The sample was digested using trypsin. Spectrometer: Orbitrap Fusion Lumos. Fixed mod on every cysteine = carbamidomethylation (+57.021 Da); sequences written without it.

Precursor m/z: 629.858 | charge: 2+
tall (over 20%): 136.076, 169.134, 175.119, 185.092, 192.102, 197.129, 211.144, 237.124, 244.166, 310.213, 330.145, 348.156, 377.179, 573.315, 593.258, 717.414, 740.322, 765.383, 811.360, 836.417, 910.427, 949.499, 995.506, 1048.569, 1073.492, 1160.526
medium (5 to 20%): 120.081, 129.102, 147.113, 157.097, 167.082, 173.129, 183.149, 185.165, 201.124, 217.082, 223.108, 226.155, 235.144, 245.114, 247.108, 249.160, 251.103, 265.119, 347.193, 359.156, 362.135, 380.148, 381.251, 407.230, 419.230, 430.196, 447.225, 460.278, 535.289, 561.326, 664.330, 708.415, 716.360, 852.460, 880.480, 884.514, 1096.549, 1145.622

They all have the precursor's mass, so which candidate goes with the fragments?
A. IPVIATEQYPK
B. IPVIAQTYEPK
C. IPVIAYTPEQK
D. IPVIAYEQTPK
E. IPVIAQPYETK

Chosen: A (IPVIATEQYPK). Matches among the b and y ions: 13 for A, 10 for B, 9 for C, 10 for D and 9 for E.

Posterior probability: 0.99
Annotation: y1-H2O at 129.102; Imm-Y at 136.076; y1 at 147.113; a2 at 183.149; b2 at 211.144; y2-H2O at 226.155; y2 at 244.166; b3 at 310.213; internal TEQ at 359.156; internal PVIA at 381.251; y3 at 407.230; internal ATEQ at 430.196; y4 at 535.289; y10(2+) at 573.315; y5 at 664.330; y6 at 765.383; y7 at 836.417; y8 at 949.499; y9 at 1048.569; y10 at 1145.622